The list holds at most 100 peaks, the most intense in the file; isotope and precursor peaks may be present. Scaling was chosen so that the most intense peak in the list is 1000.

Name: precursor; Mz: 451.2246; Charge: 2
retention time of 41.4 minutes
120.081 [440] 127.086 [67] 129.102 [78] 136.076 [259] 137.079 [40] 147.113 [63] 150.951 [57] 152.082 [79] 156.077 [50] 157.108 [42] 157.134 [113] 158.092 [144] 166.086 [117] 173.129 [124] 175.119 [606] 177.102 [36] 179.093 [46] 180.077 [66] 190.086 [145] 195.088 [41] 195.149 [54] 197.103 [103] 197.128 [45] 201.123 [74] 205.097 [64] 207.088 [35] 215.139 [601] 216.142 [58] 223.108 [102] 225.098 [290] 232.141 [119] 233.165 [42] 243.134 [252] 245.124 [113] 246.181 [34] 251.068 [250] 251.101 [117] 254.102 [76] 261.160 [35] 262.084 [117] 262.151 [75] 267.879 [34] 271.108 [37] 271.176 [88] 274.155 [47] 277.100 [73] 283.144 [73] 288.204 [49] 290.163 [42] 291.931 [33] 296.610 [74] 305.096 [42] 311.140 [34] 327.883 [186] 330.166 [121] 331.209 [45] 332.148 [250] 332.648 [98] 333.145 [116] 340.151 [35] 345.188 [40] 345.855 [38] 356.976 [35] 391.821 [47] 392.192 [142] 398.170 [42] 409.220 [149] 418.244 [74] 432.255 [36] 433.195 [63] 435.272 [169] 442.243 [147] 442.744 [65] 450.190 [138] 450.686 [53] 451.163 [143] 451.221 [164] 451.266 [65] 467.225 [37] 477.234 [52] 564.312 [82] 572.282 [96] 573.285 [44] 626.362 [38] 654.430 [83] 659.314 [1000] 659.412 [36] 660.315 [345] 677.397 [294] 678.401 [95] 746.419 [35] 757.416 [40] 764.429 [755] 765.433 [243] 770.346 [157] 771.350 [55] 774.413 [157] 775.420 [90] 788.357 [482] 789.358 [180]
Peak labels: 175.12 -> y1, 262.15 -> y2, 409.22 -> y3, 572.28 -> y4, 659.31 -> y5, 788.36 -> y6, 243.13 -> b2, 330.17 -> b3, 157.11 -> y1-H2O, 158.09 -> y1-NH3, 245.12 -> y2-NH3, 392.19 -> y3-NH3, 770.35 -> y6-H2O, 215.14 -> a2, 223.11 -> internal SY-CO, 251.10 -> internal SY, 283.14 -> internal YF-CO, 311.14 -> internal YF, 398.17 -> internal SYF, 120.08 -> imm F, 136.08 -> imm Y, 137.08 -> imm Y iso1, 216.14 -> a2 iso1, 573.29 -> y4 iso1, 660.32 -> y5 iso1, 771.35 -> y6-H2O iso1, 789.36 -> y6 iso1
Suggested sequence: IESYFSR [very strong]
Modified residues: none
Formula: C41H60N10O13
Calculated mass: 900.4341 Da
Precursor mass error: +0.6 ppm
Matched intensity: 45%
Bond coverage: 6 of 6
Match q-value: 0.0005
Probably mixed in: HSLEFLR [z=2] - 225.10 -> b2, 288.20 -> y2, 435.27 -> y3, 467.23 -> b4, 564.31 -> y4, 677.40 -> y5, 764.43 -> y6

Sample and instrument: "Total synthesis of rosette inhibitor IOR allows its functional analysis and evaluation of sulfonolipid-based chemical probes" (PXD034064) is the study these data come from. Proteins were digested with trypsin.